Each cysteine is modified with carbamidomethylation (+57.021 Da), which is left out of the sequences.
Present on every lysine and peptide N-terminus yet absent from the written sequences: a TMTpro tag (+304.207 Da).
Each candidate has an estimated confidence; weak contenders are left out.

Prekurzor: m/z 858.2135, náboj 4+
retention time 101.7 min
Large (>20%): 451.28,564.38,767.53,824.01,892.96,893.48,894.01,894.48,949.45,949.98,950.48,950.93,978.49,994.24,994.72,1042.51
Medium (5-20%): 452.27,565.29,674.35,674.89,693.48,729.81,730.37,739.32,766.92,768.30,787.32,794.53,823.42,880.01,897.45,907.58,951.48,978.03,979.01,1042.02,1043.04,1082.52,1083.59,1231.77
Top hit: FYTEAVNEAELNVLGQPEVDITELK
How sure: very likely
Error: +1.1 ppm
Share of listed intensity explained: 36%
Order not fixed by the main ion series: F1-V13, P17-D20
Peak assignments: y1 +K at 451.28 | y2 +L at 564.38 | y3 +E at 693.48 | y4 +T at 794.53 | y5 +I at 907.58 | y9^2 at 674.35 | y11^2 +GQ at 766.92 | y12^2 +L at 823.42 | b13^2 at 892.96 | b14^2 +L at 949.98 | b15^2 +G at 978.49 | b16^2 +Q at 1042.02 | y2+i at 565.29

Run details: Species of origin: Streptomyces formicae. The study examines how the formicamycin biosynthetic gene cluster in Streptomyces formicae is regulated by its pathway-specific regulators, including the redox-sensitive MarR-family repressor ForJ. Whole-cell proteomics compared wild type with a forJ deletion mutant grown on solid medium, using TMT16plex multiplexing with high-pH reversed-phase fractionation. The sample: material: whole-cell biomass; medium: SFM agar; time: 5 days growth. Peptides were generated by digestion with trypsin. The instrument was Orbitrap Eclipse, and the fragmentation method was CID. Fragment m/z values are accurate only to about 0.5.